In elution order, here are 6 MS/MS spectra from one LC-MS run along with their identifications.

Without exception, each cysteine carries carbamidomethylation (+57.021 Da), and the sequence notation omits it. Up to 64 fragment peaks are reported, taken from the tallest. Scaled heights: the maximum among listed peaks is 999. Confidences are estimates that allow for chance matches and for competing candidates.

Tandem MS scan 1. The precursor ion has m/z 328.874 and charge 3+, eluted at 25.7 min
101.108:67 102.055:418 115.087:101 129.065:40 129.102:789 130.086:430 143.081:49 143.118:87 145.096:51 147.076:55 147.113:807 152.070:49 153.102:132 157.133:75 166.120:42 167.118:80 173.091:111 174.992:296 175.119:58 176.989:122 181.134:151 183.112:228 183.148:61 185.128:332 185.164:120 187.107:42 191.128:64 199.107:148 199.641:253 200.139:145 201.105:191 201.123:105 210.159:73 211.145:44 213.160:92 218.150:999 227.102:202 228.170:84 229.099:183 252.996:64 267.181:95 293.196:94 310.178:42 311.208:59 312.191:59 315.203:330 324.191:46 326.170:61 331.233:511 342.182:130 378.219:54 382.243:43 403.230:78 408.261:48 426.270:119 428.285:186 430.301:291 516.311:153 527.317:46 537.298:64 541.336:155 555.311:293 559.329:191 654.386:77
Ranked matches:
1. KVTPEVIAK | 99%
Modified residues: none; Chemical formula: C45H81N11O13; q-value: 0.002; Measured neutral mass: 983.600 Da; Residues whose order the peaks leave open: K1-V2, T3-P4
Matched peaks:
101.108 → a_1
102.055 → imm. E
129.102 → y_1-H2O
130.086 → y_1-NH3
147.113 → y_1
157.133 → internal IA-CO
166.120 → y_3++
185.128 → internal IA
185.164 → internal VI-CO
199.107 → internal TP
200.139 → y_2-H2O
201.123 → y_2-NH3
210.159 → b_2-H2O
211.145 → b_2-NH3
213.160 → internal VI
218.150 → y_2
227.102 → internal PE
228.170 → b_2
311.208 → b_3-H2O
312.191 → b_3-NH3
326.170 → internal PEV
331.233 → y_3
408.261 → b_4-H2O
426.270 → b_4
430.301 → y_4
527.317 → a_5
537.298 → b_5-H2O
541.336 → y_5-H2O
555.311 → b_5
654.386 → b_6

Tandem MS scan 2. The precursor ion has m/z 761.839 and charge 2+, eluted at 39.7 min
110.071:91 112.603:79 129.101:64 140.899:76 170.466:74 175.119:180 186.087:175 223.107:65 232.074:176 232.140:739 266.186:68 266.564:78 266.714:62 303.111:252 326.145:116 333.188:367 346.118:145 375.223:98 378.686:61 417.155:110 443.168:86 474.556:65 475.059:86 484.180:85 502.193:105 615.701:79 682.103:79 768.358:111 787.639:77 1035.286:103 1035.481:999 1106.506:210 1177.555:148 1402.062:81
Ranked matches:
1. GQCAAPSSAFAANDR | 90%
Modified residues: only the fixed ones; Chemical formula: C61H95N21O23S; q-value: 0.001; Measured neutral mass: 1521.663 Da; Residues whose order the peaks leave open: G1-Q2, P6-D14
Matched peaks:
175.119 → y_1
186.087 → b_2
303.111 → internal CAA
346.118 → b_3
417.155 → b_4
1035.481 → y_10
1177.555 → y_12

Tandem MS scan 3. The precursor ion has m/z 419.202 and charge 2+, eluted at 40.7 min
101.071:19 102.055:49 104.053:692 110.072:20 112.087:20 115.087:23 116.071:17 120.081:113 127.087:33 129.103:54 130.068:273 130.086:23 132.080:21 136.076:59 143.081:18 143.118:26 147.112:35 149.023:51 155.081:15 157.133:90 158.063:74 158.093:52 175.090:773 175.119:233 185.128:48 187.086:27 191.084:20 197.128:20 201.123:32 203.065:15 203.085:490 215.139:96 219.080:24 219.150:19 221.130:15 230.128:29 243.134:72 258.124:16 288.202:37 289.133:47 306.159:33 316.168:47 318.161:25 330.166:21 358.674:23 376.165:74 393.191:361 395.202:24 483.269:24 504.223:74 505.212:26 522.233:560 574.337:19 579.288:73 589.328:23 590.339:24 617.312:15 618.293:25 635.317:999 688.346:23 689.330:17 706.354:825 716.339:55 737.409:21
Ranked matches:
1. MALESMR | 99%
Modified residues: none; Chemical formula: C33H60N10O11S2; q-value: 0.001; Measured neutral mass: 836.389 Da; Residues whose order the peaks leave open: none
Matched peaks:
102.055 → imm. E
104.053 → imm. M
112.087 → imm. R-NH3
157.133 → internal AL-CO
158.093 → y_1-NH3
175.090 → a_2
175.119 → y_1
185.128 → internal AL
191.084 → internal SM-CO
203.085 → b_2
215.139 → internal LE-CO
219.080 → internal SM
243.134 → internal LE
289.133 → y_2-NH3
306.159 → y_2
316.168 → b_3
318.161 → y_5++
330.166 → internal LES
376.165 → y_3-NH3
393.191 → y_3
504.223 → y_4-H2O
505.212 → y_4-NH3
522.233 → y_4
617.312 → y_5-H2O
618.293 → y_5-NH3
635.317 → y_5
688.346 → y_6-H2O
689.330 → y_6-NH3
706.354 → y_6

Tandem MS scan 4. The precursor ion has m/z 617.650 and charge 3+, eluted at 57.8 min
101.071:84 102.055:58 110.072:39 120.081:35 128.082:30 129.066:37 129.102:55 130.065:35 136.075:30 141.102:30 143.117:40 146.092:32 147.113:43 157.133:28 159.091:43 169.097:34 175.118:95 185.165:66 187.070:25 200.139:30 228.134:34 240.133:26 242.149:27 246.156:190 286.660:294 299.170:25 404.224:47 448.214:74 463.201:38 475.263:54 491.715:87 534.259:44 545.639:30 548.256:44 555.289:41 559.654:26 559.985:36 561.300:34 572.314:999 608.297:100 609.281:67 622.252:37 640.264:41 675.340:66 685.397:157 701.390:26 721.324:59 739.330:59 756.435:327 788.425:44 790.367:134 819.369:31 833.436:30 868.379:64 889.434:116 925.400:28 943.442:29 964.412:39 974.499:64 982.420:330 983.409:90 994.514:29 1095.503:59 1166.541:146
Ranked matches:
1. GAHTADSVEGGIAIPAASAR | 99%
Modified residues: none; Chemical formula: C77H127N25O28; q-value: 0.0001; Organism: Marchantia polymorpha; Measured neutral mass: 1849.928 Da; Residues whose order the peaks leave open: G1-A2, H3-S7, A17-S18
Matched peaks:
101.071 → a_2
102.055 → imm. E
110.072 → imm. H
129.066 → b_2
141.102 → internal PA-CO
169.097 → internal PA
175.118 → y_1
187.070 → internal AD
228.134 → internal GGI
240.133 → internal PAA
242.149 → internal GIA
246.156 → y_2
286.660 → y_6++
299.170 → internal GGIA
404.224 → y_4
463.201 → b_10++
475.263 → y_5
491.715 → b_11++
548.256 → b_12++
555.289 → y_6-NH3
572.314 → y_6
622.252 → b_7-H2O
640.264 → b_7
685.397 → y_7
721.324 → b_8-H2O
739.330 → b_8
756.435 → y_8
868.379 → b_9
925.400 → b_10
964.412 → b_11-H2O
982.420 → b_11
1095.503 → b_12
1166.541 → b_13

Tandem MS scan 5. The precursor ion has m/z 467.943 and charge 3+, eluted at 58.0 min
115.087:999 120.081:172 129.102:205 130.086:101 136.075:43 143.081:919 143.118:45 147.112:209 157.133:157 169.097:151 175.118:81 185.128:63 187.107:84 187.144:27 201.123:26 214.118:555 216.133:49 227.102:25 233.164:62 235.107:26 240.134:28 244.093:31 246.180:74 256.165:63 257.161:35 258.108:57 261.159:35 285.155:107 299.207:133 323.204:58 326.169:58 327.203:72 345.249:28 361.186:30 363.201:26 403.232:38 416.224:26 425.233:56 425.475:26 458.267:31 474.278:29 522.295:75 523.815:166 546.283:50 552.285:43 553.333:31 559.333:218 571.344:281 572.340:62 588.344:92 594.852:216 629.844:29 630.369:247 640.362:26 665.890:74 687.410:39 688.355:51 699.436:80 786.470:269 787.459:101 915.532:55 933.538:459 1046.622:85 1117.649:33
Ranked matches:
1. AAAAAIFSKPEVVK | 99%
Modified residues: none; Chemical formula: C65H108N16O18; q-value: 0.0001; Measured neutral mass: 1400.807 Da; Residues whose order the peaks leave open: P10-E11
Matched peaks:
115.087 → a_2
120.081 → imm. F
129.102 → y_1-H2O
130.086 → y_1-NH3
143.081 → b_2
147.112 → y_1
157.133 → internal AI-CO
185.128 → internal AI
214.118 → b_3
216.133 → internal SK
227.102 → internal PE
233.164 → internal IF-CO
235.107 → internal FS
246.180 → y_2
256.165 → internal AAI
257.161 → a_4
261.159 → internal IF
285.155 → b_4
326.169 → internal PEV
327.203 → internal AAAI
345.249 → y_3
363.201 → internal FSK
458.267 → y_8-H2O++
523.815 → y_9++
553.333 → y_5-H2O
559.333 → y_10++
571.344 → y_5
594.852 → y_11++
630.369 → y_12++
665.890 → y_13++
699.436 → y_6
786.470 → y_7
915.532 → y_8-H2O
933.538 → y_8
1046.622 → y_9
1117.649 → y_10
Looks chimeric with: AADVGADLVGKVER [z=3] - y_1 175.118, b_3 258.108, y_3 403.232, y_5 588.344, y_6 687.410

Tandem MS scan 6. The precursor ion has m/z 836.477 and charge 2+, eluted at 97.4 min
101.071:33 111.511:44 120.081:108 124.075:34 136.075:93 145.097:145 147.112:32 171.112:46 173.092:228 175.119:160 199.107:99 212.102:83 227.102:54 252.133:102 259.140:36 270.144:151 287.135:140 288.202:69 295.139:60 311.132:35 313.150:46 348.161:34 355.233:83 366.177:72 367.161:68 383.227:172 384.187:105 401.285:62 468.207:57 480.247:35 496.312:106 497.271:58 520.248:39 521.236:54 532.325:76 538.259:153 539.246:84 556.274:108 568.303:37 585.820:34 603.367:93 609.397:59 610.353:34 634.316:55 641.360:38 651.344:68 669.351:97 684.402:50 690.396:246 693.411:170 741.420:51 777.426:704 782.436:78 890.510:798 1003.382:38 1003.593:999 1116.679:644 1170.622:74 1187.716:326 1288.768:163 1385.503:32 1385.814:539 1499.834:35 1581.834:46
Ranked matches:
1. TANPTAILLSSAMLLR | 99%
Modified residues: none; Chemical formula: C73H130N20O22S; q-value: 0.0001; Organism: Marchantia polymorpha; Measured neutral mass: 1670.939 Da; Residues whose order the peaks leave open: T1-A2
Matched peaks:
145.097 → a_2
171.112 → internal PT-CO
173.092 → b_2
175.119 → y_1
199.107 → internal PT
212.102 → internal NP
252.133 → internal PTA-H2O
259.140 → a_3
270.144 → internal PTA
287.135 → b_3
288.202 → y_2
295.139 → internal NPT-H2O
313.150 → internal NPT
366.177 → b_4-H2O
367.161 → b_4-NH3
383.227 → internal PTAI
384.187 → b_4
401.285 → y_3
468.207 → b_5-NH3
496.312 → internal PTAIL
532.325 → y_4
538.259 → b_6-H2O
539.246 → b_6-NH3
556.274 → b_6
603.367 → y_5
609.397 → internal PTAILL
641.360 → a_7
651.344 → b_7-H2O
669.351 → b_7
684.402 → y_13-H2O++
690.396 → y_6
693.411 → y_13++
741.420 → y_14-H2O++
777.426 → y_7
782.436 → b_8
890.510 → y_8
1003.593 → y_9
1116.679 → y_10
1187.716 → y_11
1288.768 → y_12
1385.814 → y_13

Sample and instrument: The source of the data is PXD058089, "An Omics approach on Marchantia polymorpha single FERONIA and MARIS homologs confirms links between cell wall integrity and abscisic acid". organism=Marchantia polymorpha. Proteins were proteolysed with trypsin. Data were collected with HCD fragmentation on Q Exactive Plus.